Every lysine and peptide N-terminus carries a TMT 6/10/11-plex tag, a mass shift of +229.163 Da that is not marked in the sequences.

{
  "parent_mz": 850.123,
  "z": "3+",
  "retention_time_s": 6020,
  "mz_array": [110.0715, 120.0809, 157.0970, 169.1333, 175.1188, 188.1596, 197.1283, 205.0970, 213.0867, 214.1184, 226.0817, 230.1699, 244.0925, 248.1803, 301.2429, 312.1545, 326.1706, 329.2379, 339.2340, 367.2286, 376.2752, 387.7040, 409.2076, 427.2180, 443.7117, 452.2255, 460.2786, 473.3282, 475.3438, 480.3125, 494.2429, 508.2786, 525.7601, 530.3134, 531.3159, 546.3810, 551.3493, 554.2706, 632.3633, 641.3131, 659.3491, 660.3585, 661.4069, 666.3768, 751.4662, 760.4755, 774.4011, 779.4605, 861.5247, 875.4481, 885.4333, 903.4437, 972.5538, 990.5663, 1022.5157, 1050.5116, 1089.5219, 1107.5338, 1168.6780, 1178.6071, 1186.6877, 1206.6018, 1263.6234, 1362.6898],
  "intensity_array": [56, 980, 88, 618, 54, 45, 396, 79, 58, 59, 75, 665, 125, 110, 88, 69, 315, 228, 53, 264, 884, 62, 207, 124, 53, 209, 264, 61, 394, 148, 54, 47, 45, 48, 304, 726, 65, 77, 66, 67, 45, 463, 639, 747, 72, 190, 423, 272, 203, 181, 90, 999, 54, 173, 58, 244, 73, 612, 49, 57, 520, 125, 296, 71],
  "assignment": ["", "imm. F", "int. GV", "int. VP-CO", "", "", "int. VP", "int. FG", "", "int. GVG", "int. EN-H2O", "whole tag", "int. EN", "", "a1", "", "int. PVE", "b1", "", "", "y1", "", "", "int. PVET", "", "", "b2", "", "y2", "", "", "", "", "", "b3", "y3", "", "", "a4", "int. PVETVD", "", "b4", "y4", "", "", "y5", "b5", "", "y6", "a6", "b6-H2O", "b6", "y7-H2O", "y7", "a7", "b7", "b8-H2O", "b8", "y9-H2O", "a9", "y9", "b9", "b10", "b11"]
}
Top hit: VMAENEFGVGVPVETVDAVK
Est. probability: 0.99
Modified residues: only the fixed ones
Formula: C108[13C]8H188N24[15N]2O35S
Theoretical neutral mass: 2547.3660 Da
Bonds covered: 18 of 19
Stretches of unproven order: P12-V13

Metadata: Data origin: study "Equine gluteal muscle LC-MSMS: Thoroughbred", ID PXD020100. Origin (species): Equus caballus. Sample details: strain: Thoroughbred; material: gluteus medius muscle; mixed groups: 5 RER-susceptible and 5 control horses in one TMT11 multiplex. The proteins had been digested by trypsin. The experiment used Q Exactive HF as its mass spectrometer.